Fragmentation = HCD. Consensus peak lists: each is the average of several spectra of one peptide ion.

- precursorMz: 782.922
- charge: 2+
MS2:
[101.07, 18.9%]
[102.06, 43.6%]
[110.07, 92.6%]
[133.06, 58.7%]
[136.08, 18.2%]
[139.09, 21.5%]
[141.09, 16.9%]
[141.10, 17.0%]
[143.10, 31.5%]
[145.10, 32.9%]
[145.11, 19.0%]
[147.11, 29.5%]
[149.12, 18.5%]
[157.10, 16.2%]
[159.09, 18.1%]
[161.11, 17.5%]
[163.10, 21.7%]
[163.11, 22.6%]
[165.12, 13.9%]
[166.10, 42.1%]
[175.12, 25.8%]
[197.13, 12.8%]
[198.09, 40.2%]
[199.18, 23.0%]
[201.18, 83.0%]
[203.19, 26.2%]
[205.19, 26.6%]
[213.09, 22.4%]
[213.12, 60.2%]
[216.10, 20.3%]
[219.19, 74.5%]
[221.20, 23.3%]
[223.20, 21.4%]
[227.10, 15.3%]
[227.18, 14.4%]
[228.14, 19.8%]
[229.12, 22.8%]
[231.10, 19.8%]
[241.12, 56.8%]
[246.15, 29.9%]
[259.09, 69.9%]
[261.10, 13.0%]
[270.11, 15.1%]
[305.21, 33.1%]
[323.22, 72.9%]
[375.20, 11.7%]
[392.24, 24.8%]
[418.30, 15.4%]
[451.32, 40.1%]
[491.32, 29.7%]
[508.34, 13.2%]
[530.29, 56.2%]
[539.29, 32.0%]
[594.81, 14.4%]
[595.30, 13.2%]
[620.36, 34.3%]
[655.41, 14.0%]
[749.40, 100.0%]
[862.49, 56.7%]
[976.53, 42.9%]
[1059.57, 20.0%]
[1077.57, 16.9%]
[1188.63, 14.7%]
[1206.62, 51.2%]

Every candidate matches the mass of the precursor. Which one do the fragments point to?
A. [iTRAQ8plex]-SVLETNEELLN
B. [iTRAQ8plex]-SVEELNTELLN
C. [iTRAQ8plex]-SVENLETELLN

B - [iTRAQ8plex]-SVEELNTELLN.

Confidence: almost certain
Ions assigned: {"102.06": "imm E", "133.06": "y1", "228.14": "y2-H2O", "229.12": "y2-NH3", "246.15": "y2", "305.21": "intact tag", "392.24": "b1", "491.32": "b2", "620.36": "b3", "749.40": "b4", "862.49": "b5", "976.53": "b6", "1059.57": "b7-H2O", "1077.57": "b7", "1188.63": "b8-H2O", "1206.62": "b8"}